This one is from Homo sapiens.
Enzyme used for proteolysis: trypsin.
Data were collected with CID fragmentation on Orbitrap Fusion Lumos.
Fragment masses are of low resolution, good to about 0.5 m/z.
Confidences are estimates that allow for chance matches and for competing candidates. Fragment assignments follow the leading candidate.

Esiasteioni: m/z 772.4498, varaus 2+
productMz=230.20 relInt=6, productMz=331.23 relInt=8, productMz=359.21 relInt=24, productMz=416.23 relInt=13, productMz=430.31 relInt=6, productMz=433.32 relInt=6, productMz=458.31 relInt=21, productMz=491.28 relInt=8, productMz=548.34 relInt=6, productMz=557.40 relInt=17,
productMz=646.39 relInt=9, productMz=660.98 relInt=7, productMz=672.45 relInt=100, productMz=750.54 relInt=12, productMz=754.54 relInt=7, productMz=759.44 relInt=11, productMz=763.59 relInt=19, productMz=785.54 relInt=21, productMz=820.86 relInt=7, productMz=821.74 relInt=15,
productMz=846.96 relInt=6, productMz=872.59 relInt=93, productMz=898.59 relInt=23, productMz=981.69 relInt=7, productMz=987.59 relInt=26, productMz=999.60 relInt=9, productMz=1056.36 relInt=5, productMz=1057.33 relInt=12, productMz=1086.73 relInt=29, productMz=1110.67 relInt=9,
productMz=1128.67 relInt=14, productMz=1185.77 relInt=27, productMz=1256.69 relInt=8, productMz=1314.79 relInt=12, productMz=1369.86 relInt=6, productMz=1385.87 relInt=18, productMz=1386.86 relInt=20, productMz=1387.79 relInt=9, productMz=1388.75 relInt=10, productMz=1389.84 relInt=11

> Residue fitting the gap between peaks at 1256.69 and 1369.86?
The gap amounts to 113.17; the matching residue is leucine or isoleucine (L/I) at residue mass 113.08.

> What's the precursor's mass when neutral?
1542.885 Da, calculated as (m/z − 1.00728) × 2.

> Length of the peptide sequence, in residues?
A total of 11 residues.

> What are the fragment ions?
416.23: y3, 646.39: y5, 759.44: y6, 872.59: y7, 987.59: y8, 1086.73: y9, 1185.77: y10, 359.21: b1, 458.31: b2, 557.40: b3, 672.45: b4, 785.54: b5, 898.59: b6, 999.60: b7, 1128.67: b8, 1256.69: b9, 1369.86: b10, 981.69: b7-H2O, 1110.67: b8-H2O, 331.23: a1, 430.31: a2, 763.59: parent-H2O²⁺

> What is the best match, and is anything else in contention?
{"[+229.1629]-EVVDILTEQLR": "99%"}

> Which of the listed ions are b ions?
b1, b2, b3, b4, b5, b6, b7, b8, b9 and b10.

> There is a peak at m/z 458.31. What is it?
For m/z 458.31, the assignment is b2: the first 2 residues (EV), charge 1+.